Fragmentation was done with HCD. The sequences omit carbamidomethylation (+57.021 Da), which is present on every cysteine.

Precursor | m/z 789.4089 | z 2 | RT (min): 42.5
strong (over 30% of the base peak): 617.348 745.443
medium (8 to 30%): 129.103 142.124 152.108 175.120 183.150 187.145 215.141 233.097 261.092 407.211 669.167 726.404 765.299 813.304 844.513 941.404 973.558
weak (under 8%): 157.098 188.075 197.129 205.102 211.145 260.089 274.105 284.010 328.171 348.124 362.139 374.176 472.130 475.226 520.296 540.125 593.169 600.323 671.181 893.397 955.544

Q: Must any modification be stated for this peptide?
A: None to report.

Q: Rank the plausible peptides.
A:
1) LTGDSMEVKPIMTR: almost certain, 99%

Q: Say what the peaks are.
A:
- y1 +R, 175.120
- y3 +MT, 407.211
- y4 +I, 520.296
- y5 +P, 617.348
- y6 +K, 745.443
- y7 +V, 844.513
- y8 +E, 973.558
- b2 +LT, 215.141
- y5-NH3, 600.323
- y8-H2O, 955.544
- b2-H2O, 197.129
- a2, 187.145
- internal-PI-CO, 183.150
- internal-MT-CO, 205.102
- internal-PI, 211.145
- internal-MT, 233.097
- internal-GDS, 260.089
- internal-ME, 261.092
- internal-TGD, 274.105
- internal-SME, 348.124